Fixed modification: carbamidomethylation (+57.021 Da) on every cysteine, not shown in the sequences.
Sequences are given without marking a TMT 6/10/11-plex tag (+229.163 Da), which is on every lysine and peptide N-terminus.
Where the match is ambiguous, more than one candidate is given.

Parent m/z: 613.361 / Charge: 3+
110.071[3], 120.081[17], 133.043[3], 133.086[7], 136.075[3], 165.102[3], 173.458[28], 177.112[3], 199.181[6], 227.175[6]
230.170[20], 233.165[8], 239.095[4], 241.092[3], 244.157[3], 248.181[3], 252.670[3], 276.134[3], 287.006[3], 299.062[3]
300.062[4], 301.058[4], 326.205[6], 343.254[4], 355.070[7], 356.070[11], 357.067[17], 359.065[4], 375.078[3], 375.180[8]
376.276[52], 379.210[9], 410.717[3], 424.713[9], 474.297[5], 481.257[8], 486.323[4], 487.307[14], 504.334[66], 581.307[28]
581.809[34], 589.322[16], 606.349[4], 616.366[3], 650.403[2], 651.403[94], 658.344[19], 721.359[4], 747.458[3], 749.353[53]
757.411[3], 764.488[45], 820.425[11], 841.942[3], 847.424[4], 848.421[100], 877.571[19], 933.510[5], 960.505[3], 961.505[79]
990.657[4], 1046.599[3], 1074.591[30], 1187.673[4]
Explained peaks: 120.08 = Imm-F, 133.04 = Imm-C(cam), 199.18 = internal-LL-CO, 227.18 = internal-LL, 230.17 = intact tag, 244.16 = y2-NH3 2+, 252.67 = y2 2+, 276.13 = internal-FQ, 326.21 = y3 2+, 343.25 = b1, 376.28 = y1, 474.30 = b2, 486.32 = y2-H2O, 487.31 = y2-NH3, 504.33 = y2, 589.32 = b3, 651.40 = y3, 721.36 = a4, 747.46 = y4-NH3, 749.35 = b4, 764.49 = y4, 820.43 = a5, 848.42 = b5, 877.57 = y5, 933.51 = a6, 961.51 = b6, 990.66 = y6, 1046.60 = a7, 1074.59 = b7, 1187.67 = b8
Peptide call: IMDCVLLLFQK
Est. probability: 0.99
Modifications: only the fixed ones
Elemental formula: C79[13C]8H146N16[15N]2O20S2
Calculated mass: 1837.0611 Da
Explained intensity: 72%
Bonds covered: 10 of 10
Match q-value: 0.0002
From protein: Dynein axonemal heavy chain 8 (DNAH8, Q96JB1)
Species: Homo sapiens
Order taken from the database: none

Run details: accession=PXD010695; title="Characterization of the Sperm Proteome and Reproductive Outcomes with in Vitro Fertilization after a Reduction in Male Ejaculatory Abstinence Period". The specimen is from Homo sapiens. Experimental condition: material: sperm from semen; clinical group: normal. Protease: trypsin. Instrument: Orbitrap Fusion, HCD.